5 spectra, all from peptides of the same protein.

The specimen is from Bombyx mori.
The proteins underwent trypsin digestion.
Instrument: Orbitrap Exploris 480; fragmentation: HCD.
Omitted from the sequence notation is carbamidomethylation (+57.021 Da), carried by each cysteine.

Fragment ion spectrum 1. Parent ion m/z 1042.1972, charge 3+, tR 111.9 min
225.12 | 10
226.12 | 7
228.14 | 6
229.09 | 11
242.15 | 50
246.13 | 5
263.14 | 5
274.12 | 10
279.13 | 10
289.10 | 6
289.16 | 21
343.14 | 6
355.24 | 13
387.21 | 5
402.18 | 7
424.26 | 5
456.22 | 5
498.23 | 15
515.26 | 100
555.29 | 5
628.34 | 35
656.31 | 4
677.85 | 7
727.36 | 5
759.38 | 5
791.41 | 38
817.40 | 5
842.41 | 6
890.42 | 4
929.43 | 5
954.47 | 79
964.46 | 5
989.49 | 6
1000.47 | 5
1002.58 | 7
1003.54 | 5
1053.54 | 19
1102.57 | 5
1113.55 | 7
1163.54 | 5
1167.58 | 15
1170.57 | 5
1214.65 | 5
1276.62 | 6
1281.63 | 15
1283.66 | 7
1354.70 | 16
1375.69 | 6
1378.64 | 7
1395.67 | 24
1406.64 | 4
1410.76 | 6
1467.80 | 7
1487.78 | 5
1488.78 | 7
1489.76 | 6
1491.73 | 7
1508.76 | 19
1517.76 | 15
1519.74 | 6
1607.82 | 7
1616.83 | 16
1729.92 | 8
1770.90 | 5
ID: LQLCIFGGGHSLAYVLNNNVYYLPENR
Match confidence: 99%
Fragment assignments:
954.47	y7
242.15	b2
791.41	y6
1395.67	y11
289.16	y2
1053.54	y8
1508.76	y12
1616.83	b15
1354.70	b13
1167.58	y9
1517.76	b14
1281.63	y10
355.24	b3
229.09	internal NN
274.12	internal LC
225.12	b2-NH3
1729.92	b16
1283.66	b12
1378.64	y11-NH3
402.18	internal QLC
1491.73	y12-NH3
1607.82	y13
677.85	b13 2+
1489.76	a14
343.14	internal NNN
228.14	internal LN
759.38	b14 2+
263.14	internal YV
246.13	internal LC-CO
387.21	internal LCI
1770.90	y14
456.22	internal LNNN
1170.57	b11

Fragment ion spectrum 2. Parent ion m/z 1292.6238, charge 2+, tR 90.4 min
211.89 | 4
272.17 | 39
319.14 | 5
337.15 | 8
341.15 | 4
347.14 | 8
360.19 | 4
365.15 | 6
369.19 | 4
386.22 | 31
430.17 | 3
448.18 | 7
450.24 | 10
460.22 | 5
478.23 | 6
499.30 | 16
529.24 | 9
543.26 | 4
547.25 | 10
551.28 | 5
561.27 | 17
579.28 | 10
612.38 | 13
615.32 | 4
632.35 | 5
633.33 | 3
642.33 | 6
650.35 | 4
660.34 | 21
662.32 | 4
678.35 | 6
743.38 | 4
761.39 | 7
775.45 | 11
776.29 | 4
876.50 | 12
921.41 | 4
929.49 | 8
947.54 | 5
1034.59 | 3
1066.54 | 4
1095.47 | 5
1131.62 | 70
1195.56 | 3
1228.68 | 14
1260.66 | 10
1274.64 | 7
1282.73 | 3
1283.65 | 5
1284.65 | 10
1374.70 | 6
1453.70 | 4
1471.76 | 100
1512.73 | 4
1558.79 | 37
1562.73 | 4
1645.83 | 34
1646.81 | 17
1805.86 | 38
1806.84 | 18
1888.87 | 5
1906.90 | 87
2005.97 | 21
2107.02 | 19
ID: GGSYLTVTCSSPNEPSATYIINPR
Match confidence: 99%
Fragment assignments:
1471.76	y13
1906.90	y17
1131.62	y10
272.17	y2
1805.86	y16
1558.79	y14
1645.83	y15
386.22	y3
2005.97	y18
660.34	b7-H2O
2107.02	y19
561.27	b6-H2O
499.30	y4
612.38	y5
876.50	y7
775.45	y6
579.28	b6
1260.66	y11
450.24	a5
347.14	b4-H2O
337.15	a4
761.39	b8-H2O
478.23	b5
365.15	b4
678.35	b7
1374.70	y12
947.54	y8
1095.47	b11-H2O
460.22	b5-H2O
551.28	a6
650.35	a7
921.41	b9-H2O
341.15	internal PNE
369.19	y3-NH3

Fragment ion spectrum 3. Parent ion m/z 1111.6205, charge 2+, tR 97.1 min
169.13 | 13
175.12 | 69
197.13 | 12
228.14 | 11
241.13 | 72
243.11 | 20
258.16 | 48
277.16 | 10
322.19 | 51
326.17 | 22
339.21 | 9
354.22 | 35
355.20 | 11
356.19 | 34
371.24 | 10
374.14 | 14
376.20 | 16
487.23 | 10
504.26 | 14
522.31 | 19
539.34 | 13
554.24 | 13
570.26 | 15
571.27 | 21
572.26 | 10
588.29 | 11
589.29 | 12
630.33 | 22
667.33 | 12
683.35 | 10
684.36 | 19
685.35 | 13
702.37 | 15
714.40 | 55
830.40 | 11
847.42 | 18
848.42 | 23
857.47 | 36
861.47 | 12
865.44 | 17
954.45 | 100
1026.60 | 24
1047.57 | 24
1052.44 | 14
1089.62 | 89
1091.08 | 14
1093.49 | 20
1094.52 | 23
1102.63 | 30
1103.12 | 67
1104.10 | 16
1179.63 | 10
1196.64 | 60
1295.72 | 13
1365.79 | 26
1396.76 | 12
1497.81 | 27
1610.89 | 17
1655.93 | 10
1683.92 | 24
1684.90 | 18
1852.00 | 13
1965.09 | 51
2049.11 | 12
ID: TRPGSIITTVPLENGFPAPVR
Match confidence: 99%
Fragment assignments:
241.13	b2-NH3
175.12	y1
1103.12	precursor-NH3 2+
1196.64	y11
1965.09	y19
258.16	b2
857.47	y8
354.22	y3-NH3
1102.63	precursor-H2O 2+
1497.81	y14
1365.79	b13
1683.92	b16
1026.60	b10
522.31	y5-NH3
1610.89	y15
539.34	y5
1295.72	y12
169.13	internal VP-CO
1852.00	b18
197.13	internal VP
1396.76	y13
355.20	internal PGSI
1179.63	y11-NH3
371.24	y3

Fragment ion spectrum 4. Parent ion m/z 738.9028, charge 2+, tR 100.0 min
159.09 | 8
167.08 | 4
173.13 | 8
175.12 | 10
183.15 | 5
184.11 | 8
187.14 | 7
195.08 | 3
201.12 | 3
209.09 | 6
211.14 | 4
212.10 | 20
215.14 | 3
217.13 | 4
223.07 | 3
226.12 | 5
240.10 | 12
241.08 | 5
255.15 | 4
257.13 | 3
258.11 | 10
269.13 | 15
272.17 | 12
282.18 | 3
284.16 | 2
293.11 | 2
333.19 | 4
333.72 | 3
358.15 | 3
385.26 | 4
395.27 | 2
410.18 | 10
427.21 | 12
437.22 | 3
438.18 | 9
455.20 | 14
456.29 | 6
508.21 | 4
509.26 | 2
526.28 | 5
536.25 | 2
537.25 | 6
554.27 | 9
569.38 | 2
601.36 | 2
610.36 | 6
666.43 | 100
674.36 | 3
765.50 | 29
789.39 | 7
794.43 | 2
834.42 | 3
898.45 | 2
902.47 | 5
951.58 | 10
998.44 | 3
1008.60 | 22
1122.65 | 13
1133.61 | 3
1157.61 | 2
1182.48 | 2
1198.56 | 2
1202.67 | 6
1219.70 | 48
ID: EQPNGWVPIALPR
Match confidence: 99%
Fragment assignments:
666.43	y6
1219.70	y11
765.50	y7
1008.60	y9
212.10	internal PN
269.13	internal PNG
455.20	internal PNGW
1122.65	y10
240.10	b2-H2O
272.17	y2
951.58	y8
258.11	b2
175.12	y1
554.27	internal PNGWV
159.09	Imm-W
184.11	internal PN-CO
456.29	y4
1202.67	y11-NH3
610.36	y11 2+
183.15	internal PI-CO
241.08	b2-NH3
226.12	internal QP
508.21	b5-H2O
255.15	y2-NH3
385.26	y3
211.14	internal PI
282.18	internal PIA
358.15	internal NGW
333.72	y6 2+
395.27	internal PIAL
569.38	y5

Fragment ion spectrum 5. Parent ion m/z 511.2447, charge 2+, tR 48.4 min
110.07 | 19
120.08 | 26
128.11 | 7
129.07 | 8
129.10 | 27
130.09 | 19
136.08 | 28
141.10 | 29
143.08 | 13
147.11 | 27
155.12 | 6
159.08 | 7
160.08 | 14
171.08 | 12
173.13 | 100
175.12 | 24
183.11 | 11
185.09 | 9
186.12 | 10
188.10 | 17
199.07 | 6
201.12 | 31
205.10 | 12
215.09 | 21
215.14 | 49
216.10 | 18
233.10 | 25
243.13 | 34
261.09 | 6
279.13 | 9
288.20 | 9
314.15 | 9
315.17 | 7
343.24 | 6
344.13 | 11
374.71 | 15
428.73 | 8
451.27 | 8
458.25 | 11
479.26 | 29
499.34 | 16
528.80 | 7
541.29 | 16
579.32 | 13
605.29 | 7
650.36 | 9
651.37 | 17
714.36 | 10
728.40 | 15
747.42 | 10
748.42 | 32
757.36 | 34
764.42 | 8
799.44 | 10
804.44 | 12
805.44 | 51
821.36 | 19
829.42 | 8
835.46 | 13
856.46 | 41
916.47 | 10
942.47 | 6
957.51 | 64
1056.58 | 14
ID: TVTDM(+15.99)PWR
Match confidence: 98%
Fragment assignments:
173.13	a2
757.36	y6-CH4SO
201.12	b2
175.12	y1
821.36	y6
541.29	y4-CH4SO
183.11	b2-H2O
458.25	y3
605.29	y4
Probably mixed in: IEMTVTGANDRPVK, charge 3, m/z 510.94; its peaks: y1 147.11, b2 243.13, y3 343.24, y4 499.34, y7 799.44, y8 856.46, y9 957.51, y10 1056.58

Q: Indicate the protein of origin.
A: Venom dipeptidyl peptidase 4 (100270778, A0A8R2R648).